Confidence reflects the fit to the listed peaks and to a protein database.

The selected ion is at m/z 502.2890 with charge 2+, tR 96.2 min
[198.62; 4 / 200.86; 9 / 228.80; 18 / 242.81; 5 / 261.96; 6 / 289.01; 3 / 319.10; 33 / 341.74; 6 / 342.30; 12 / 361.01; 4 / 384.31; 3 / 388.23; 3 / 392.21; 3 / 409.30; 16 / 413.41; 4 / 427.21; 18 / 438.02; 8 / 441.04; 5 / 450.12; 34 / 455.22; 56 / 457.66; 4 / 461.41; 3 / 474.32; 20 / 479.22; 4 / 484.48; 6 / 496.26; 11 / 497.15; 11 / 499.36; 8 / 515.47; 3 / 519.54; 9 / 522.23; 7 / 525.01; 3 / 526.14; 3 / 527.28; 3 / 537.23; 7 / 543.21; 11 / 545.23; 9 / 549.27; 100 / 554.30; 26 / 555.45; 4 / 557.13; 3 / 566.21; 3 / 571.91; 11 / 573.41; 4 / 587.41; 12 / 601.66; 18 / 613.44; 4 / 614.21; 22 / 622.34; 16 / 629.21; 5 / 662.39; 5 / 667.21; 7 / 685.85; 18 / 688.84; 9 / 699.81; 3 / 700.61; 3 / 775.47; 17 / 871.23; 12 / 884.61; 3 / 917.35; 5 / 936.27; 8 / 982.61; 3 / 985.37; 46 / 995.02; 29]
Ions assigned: 261.96 = y2; 319.10 = y3; 450.12 = y4; 549.27 = y5; 662.39 = y6; 775.47 = y7; 388.23 = y7(2+); 342.30 = b3; 455.22 = b4; 554.30 = b5; 427.21 = a4; 555.45 = b5 iso1
Sequences that fit:
  IDLIVMGSR (0.99)
Mods: none
Precursor mass error: +10.2 ppm
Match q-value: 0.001
Species: Desulfobacula toluolica

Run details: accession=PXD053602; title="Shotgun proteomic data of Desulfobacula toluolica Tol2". The sample was prepared from Desulfobacula toluolica Tol2. The study compares proteomes of the sulfate-reducing bacterium Desulfobacula toluolica Tol2 grown on different organic substrates, as part of a comparative proteogenomic analysis of six Desulfobacteraceae members. Soluble proteins were analysed by gel-free shotgun proteomics for each substrate condition. The sample: strain: Tol2; material: cells. Peptides were generated by digestion with trypsin. Instrument for these spectra: Bruker Daltonics amaZon series. Fragments were measured at unit resolution, so match them within 0.5 m/z.